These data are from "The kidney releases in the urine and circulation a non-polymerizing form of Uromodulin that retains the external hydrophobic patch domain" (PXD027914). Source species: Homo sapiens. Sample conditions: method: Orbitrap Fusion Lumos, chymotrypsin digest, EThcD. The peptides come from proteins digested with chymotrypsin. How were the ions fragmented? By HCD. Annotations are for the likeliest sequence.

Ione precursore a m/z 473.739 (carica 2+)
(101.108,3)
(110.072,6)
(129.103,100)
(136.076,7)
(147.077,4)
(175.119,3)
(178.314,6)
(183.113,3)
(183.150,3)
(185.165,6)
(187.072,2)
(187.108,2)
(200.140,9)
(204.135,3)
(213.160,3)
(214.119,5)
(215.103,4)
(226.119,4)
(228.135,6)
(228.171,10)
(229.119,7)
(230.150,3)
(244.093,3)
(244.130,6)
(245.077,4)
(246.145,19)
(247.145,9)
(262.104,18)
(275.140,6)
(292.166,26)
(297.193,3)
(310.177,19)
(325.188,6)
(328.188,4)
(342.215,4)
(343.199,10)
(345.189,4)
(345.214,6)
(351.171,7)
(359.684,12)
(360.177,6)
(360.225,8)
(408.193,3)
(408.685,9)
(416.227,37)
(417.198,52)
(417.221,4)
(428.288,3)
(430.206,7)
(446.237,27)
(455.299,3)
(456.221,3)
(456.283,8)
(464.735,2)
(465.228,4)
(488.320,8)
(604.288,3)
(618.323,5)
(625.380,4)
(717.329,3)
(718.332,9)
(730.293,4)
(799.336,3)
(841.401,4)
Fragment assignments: y2 +NL = 246.145; y5 +SER = 618.323; y7++ +GR = 416.227; b6++ = 351.171; b7++ +N = 408.193; y2-H2O = 228.135; y2-NH3 = 229.119; parent-H2O++ = 464.735; parent-NH3++ = 465.228
Candidate: DGRSERNL, 65%
Observed mass: 945.463 Da